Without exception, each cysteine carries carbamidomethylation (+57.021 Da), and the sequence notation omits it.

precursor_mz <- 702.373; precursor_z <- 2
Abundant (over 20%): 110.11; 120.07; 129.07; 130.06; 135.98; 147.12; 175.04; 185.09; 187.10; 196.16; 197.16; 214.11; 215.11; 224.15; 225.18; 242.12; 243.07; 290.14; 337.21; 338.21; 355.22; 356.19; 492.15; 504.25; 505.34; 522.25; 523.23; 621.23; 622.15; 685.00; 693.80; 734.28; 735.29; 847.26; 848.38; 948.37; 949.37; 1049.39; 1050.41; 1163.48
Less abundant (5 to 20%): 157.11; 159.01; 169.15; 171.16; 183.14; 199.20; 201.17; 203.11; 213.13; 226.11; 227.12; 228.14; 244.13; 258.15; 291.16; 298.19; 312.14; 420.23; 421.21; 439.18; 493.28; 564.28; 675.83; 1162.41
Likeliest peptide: QLLTTIIESDDR
Assignment confidence: 0.99
Modifications: none; Monoisotopic mass: 1402.7304 Da; Share of listed intensity explained: 35%; Bond coverage: 9 of 11; Neutral mass: 1402.731 Da
Explained peaks:
m/z 157.11: y1-18
m/z 175.04: y1
m/z 214.11: a2
m/z 224.15: b2-18
m/z 242.12: b2
m/z 290.14: y2
m/z 337.21: b3-18
m/z 338.21: b3-17
m/z 355.22: b3
m/z 439.18: b4-17
m/z 492.15: y4
m/z 493.28: y4 isotope
m/z 621.23: y5
m/z 734.28: y6
m/z 847.26: y7
m/z 948.37: y8
m/z 1049.39: y9
m/z 1162.41: y10

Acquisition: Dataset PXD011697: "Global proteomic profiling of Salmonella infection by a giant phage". This one is from Salmonella phage SPN3US. Sample conditions: material: cells; medium: M9CA medium with glucose. The digestion used trypsin. Acquired on Orbitrap Fusion Lumos. Fragments were measured at unit resolution, so match them within 0.5 m/z.